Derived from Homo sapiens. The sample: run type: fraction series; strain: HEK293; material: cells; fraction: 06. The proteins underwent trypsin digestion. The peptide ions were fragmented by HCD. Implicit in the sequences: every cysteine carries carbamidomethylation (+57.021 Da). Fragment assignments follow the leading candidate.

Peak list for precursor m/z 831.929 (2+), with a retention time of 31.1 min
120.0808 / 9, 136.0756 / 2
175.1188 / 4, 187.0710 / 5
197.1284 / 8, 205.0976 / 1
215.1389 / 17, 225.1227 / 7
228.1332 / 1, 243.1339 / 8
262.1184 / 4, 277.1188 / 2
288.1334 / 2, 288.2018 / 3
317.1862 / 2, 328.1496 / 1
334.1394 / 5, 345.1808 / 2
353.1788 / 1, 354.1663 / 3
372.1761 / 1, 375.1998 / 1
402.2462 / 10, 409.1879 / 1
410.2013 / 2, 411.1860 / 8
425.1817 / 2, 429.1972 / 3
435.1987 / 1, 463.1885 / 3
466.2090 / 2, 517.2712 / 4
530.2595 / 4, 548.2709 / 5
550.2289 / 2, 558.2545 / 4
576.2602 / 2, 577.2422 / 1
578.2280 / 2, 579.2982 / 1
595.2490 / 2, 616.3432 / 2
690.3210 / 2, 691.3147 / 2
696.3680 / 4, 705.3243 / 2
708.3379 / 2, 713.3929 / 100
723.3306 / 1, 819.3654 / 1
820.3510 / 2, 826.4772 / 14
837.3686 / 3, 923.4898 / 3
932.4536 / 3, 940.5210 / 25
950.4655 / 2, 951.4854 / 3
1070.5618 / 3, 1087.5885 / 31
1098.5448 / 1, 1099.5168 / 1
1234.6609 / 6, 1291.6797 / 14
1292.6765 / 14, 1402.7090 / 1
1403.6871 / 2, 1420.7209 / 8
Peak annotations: 713.3929 [y6] | 1087.5885 [y9] | 940.5210 [y8] | 215.1389 [a2] | 826.4772 [y7] | 1292.6765 [y11 iso1] | 1291.6797 [y11] | 402.2462 [y3] | 120.0808 [imm. F] | 411.1860 [b4-H2O] | 1420.7209 [y12] | 243.1339 [b2] | 197.1284 [internal-PV] | 225.1227 [b2-H2O] | 1234.6609 [y10] | 187.0710 [internal-Q(deam)G] | 548.2709 [a5] | 334.1394 [internal-Q(deam)GF] | 558.2545 [b5-H2O] | 262.1184 [internal-FN] | 517.2712 [y4] | 175.1188 [y1] | 696.3680 [y6-NH3] | 354.1663 [b3-H2O] | 429.1972 [b4] | 1070.5618 [y9-NH3] | 923.4898 [y8-NH3] | 932.4536 [b8-H2O] | 288.2018 [y2] | 576.2602 [b5] | 950.4655 [b8] | 616.3432 [y5] | 1403.6871 [y12-NH3] | 820.3510 [b7-NH3] | 705.3243 [b6-H2O] | 466.2090 [internal-GFFN] | 819.3654 [b7-H2O] | 228.1332 [internal-NI] | 723.3306 [b6] | 1402.7090 [y12-H2O] | 375.1998 [internal-FNI] | 372.1761 [b3] | 409.1879 [internal-FFN] | 205.0976 [internal-GF]
Top hit: EIQ(deam)GFFNIPVDNLR
Match probability: 0.99
Alternatives: none close
PTMs: deamidation on Q3; Molecular formula: C76H115N19O23; Matched intensity: 88%; Bonds covered: 12 of 13; Species: Homo sapiens; Order taken from the database: E1-I2